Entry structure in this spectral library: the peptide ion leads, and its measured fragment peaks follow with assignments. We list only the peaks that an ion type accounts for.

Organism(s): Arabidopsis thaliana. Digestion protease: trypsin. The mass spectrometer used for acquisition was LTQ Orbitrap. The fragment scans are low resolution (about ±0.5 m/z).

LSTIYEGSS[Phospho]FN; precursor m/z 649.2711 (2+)
397.11 5 b4-H2O
415.07 13 b4
447.12 17 y3
573.16 7 y5-H2O
578.34 44 b5
591.23 100 y5
600.32 38 prec-H3PO4 2+
622.14 12 y6-H3PO4
623.08 5 y6-H3PO4 isotope
689.25 12 b6-H2O
702.23 7 y6-H2O
707.35 42 b6
720.20 57 y6
721.07 6 y6 isotope
851.24 36 b8
883.37 32 y7
1067.33 10 b10-H3PO4
1165.41 21 b10
Chance of being right: 98%

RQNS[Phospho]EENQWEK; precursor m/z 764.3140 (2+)
462.33 2 y3
468.32 2 b4-H3PO4
577.90 3 b9-H3PO4 2+
597.44 3 b5-H3PO4
704.19 3 y5
705.27 1 y5 isotope
715.34 100 prec-H3PO4 2+
726.42 3 b6-H3PO4
824.26 3 b6
1066.30 2 b8
1067.34 2 b8 isotope
1283.56 1 b10-H3PO4
1381.65 3 b10
Chance of being right: 99%